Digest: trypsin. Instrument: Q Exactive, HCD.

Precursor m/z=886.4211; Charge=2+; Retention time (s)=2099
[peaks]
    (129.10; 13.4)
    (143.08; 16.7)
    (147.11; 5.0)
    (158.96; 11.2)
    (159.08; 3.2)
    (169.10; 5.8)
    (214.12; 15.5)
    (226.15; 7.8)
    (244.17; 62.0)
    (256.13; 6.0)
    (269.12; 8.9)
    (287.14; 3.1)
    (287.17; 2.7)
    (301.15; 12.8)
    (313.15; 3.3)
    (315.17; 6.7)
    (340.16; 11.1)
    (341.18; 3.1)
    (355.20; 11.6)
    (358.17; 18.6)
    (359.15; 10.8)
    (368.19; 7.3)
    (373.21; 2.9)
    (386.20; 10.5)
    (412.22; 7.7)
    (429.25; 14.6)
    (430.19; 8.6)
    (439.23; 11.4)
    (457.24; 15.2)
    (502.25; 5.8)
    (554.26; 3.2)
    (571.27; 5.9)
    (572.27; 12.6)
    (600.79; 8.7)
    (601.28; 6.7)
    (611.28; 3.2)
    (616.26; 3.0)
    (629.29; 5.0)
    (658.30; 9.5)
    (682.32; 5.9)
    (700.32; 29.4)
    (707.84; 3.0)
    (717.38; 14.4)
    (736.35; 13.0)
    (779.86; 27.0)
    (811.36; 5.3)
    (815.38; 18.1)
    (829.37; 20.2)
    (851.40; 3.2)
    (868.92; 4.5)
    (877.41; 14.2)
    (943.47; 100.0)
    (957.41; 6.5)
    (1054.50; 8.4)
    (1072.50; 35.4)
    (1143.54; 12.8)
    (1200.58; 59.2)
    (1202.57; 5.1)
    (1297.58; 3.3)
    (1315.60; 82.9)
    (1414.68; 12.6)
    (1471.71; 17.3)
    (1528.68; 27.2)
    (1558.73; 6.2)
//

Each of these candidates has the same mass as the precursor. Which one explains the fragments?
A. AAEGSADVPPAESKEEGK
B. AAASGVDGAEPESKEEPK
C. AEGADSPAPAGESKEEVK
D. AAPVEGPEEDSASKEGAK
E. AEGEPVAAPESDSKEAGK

Chosen: B (AAASGVDGAEPESKEEPK). How many b and y ions match? 4 for A, 29 for B, 1 for C, 3 for D and 1 for E.

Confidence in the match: 0.99
Fragment ions:
y1-H2O 129.10
b2 143.08
y1 147.11
AS internal 159.08
b3 214.12
y2-H2O 226.15
y2 244.17
AASG internal 287.14
b4 301.15
ASGV internal 315.17
b5-H2O 340.16
y3-H2O 355.20
b5 358.17
SGVD internal 359.15
y3 373.21
a6 429.25
b6-H2O 439.23
b6 457.24
y4 502.25
b7-H2O 554.26
PESKE internal 571.27
b7 572.27
y11++ 600.79
b8-H2O 611.28
b8 629.29
y12++ 658.30
b9-H2O 682.32
b9 700.32
y13++ 707.84
y6 717.38
y14++ 736.35
y15++ 779.86
b10-H2O 811.36
y16++ 815.38
b10 829.37
precursor-H2O++ 877.41
y8 943.47
y9-H2O 1054.50
y9 1072.50
y10 1143.54
y11 1200.58
y12-H2O 1297.58
y12 1315.60
y13 1414.68
y14 1471.71
b16 1528.68
y15 1558.73